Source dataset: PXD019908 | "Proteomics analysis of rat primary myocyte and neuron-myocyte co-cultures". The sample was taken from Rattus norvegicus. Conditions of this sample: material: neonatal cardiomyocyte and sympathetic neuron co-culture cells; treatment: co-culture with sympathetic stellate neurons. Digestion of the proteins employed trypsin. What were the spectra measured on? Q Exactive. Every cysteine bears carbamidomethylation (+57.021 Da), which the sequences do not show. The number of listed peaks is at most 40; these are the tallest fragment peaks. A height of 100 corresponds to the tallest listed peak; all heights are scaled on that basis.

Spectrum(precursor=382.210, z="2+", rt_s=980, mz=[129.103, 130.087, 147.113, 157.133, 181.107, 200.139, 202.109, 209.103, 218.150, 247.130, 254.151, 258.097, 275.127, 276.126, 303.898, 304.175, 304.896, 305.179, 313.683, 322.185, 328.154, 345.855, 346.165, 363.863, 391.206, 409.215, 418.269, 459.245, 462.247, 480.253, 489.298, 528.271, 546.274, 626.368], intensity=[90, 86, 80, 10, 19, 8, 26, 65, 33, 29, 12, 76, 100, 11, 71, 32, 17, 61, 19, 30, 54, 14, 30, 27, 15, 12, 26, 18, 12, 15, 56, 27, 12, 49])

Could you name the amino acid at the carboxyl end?
That is lysine (K).

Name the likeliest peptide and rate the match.
  HHAISAK, probability 90%
  KAQM[+15.9949]AAK, probability 5%

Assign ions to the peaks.
275.127: b2, 129.103: y1-H2O, 130.087: y1-NH3, 147.113: y1, 209.103: internal HA, 305.179: y3, 489.298: y5, 328.154: b3-H2O, 626.368: y6, 218.150: y2, 346.165: b3, 322.185: internal HAI, 247.130: a2, 528.271: b5-H2O, 418.269: y4, 181.107: internal HA-CO, 313.683: y6(2+), 459.245: b4, 409.215: internal HAIS, 546.274: b5, 200.139: y2-H2O